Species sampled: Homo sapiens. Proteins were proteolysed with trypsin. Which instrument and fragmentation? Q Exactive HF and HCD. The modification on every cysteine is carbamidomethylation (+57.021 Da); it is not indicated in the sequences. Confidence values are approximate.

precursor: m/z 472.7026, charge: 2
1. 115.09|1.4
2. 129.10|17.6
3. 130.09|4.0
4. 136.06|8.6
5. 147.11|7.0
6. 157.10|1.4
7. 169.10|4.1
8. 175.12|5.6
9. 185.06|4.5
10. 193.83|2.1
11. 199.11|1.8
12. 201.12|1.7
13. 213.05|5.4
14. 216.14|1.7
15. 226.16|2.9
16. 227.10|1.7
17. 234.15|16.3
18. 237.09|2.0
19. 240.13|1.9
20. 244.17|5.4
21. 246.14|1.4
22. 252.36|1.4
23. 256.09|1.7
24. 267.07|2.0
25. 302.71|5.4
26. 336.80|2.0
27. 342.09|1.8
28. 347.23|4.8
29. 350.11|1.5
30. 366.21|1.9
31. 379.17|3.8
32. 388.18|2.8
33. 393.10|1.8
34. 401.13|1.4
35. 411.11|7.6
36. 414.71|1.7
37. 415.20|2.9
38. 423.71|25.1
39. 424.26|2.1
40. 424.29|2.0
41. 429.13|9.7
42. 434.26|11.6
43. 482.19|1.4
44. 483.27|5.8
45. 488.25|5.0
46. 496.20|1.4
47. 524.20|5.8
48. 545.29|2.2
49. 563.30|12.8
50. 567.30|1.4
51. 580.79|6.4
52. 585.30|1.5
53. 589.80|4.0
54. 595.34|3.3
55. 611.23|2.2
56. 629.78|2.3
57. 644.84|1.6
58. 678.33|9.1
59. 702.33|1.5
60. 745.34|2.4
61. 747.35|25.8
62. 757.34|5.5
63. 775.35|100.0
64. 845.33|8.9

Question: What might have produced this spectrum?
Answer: VS[+79.9663]DESLSK
Chance of being right: 99%

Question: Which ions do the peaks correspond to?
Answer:
  129.10 y1-H2O
  130.09 y1-NH3
  147.11 y1
  169.10 b2-H3PO4
  216.14 y2-H2O
  234.15 y2
  267.07 b2
  347.23 y3
  423.71 parent-H3PO4(2+)
  434.26 y4
  545.29 y5-H2O
  563.30 y5
  678.33 y6
  747.35 y7-H3PO4
  845.33 y7

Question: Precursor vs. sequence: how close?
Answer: Calc. m/z 472.7023, error +0.7 ppm.

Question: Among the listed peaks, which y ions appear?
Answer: y1, y2, y3, y4, y5, y6 and y7.

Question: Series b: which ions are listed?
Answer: b2.

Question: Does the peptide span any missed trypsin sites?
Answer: No, none.